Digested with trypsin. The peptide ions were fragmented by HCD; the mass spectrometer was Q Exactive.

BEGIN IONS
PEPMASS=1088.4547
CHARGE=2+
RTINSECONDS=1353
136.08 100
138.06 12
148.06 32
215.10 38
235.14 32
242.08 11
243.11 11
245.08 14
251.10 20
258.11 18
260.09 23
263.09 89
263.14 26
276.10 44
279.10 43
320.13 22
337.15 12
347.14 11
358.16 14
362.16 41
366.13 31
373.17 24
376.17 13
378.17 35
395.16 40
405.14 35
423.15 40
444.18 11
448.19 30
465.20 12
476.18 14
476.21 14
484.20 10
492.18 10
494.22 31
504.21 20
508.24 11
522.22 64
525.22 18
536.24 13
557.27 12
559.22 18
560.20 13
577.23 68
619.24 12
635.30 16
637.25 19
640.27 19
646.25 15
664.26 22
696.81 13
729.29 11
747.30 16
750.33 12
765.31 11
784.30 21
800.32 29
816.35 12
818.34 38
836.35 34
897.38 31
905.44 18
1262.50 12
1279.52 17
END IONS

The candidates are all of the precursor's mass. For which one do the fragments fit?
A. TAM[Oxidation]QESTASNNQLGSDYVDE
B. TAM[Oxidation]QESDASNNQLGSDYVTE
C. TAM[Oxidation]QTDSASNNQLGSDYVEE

Choice A, TAM[Oxidation]QESTASNNQLGSDYVDE. b and y ions matched to peaks: 13 for A, 5 for B and 5 for C.

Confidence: secure
Assigned peaks: y1 = 148.06 | y2 = 263.09 | y3 = 362.16 | y4 = 525.22 | y7 = 784.30 | y8 = 897.38 | b3 = 320.13 | b4 = 448.19 | b5 = 577.23 | b6 = 664.26 | b7 = 765.31 | b8 = 836.35 | b12 = 1279.52 | y2-H2O = 245.08 | b5-H2O = 559.22 | b5-NH3 = 560.20 | b6-H2O = 646.25 | b7-H2O = 747.30 | b8-H2O = 818.34 | b12-NH3 = 1262.50 | internal VD = 215.10 | internal YV-CO = 235.14 | internal GSD-H2O = 242.08 | internal NQ = 243.11 | internal DY-CO = 251.10 | internal QE = 258.11 | internal GSD = 260.09 | internal YV = 263.14 | internal M[Oxidation]Q = 276.10 | internal DY = 279.10 | internal AM[Oxidation]Q = 347.14 | internal SDY = 366.13 | internal LGSD = 373.17 | internal DYV = 378.17 | internal M[Oxidation]QE = 405.14 | internal GSDY = 423.15 | internal SNNQ = 444.18 | internal SDYV = 465.20 | internal AM[Oxidation]QE = 476.18 | internal M[Oxidation]QES = 492.18 | Y immonium = 136.08